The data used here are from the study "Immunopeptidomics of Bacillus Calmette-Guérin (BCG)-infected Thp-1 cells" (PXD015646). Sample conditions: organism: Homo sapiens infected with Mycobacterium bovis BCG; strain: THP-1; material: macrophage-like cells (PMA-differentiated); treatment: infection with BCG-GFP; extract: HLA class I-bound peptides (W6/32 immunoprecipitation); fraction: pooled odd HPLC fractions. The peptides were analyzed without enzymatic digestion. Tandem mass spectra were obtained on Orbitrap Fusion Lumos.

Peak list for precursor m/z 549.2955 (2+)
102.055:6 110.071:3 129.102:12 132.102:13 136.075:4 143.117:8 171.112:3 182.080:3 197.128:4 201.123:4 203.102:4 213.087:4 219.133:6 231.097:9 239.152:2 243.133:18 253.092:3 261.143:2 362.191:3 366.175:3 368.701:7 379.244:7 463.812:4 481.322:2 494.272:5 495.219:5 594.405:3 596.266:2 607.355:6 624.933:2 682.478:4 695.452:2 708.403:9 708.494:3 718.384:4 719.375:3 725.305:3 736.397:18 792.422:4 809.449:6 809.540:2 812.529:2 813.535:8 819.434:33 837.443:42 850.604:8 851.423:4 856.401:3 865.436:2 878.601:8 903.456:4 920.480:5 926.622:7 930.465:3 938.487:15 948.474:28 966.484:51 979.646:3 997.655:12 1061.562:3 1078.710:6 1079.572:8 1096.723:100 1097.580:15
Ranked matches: {"KIHDLETEL": 0.99}
Modified residues: none | Formula: C48H80N12O17 | Precursor mass error: +0.0 ppm | Explained intensity: 56% | Bond coverage: 7 of 8 | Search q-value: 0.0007 | Protein match: CDK5 regulatory subunit-associated protein 2 (CDK5RAP2, Q96SN8) | Location: 1115-1123 | Precursor neutral mass: 1096.576 Da | Order not shown by the fragments: K1-I2
Matched peaks:
102.055 6 Imm-E
110.071 3 Imm-H
129.102 12 ?
132.102 13 y1
136.075 4 ?
143.117 8 ?
171.112 3 ?
182.080 3 ?
197.128 4 ?
201.123 4 ?
203.102 4 int ET-CO
213.087 4 int ET-H2O
219.133 6 ?
231.097 9 int ET
239.152 2 ?
243.133 18 y2-H2O
253.092 3 int HD
261.143 2 y2
362.191 3 y3
366.175 3 int IHD
368.701 7 b6^2+
379.244 7 b3
463.812 4 ?
481.322 2 ?
494.272 5 b4
495.219 5 int HDLE
594.405 3 ?
596.266 2 ?
607.355 6 b5
624.933 2 ?
682.478 4 ?
695.452 2 ?
708.403 9 a6
708.494 3 ?
718.384 4 b6-H2O
719.375 3 b6-NH3
725.305 3 ?
736.397 18 b6
792.422 4 ?
809.449 6 a7
809.540 2 ?
812.529 2 ?
813.535 8 ?
819.434 33 b7-H2O
837.443 42 b7
850.604 8 ?
851.423 4 ?
856.401 3 y7
865.436 2 ?
878.601 8 ?
903.456 4 ?
920.480 5 ?
926.622 7 ?
930.465 3 ?
938.487 15 a8
948.474 28 b8-H2O
966.484 51 b8
979.646 3 ?
997.655 12 ?
1061.562 3 ?
1078.710 6 ?
1079.572 8 ?
1096.723 100 ?
1097.580 15 p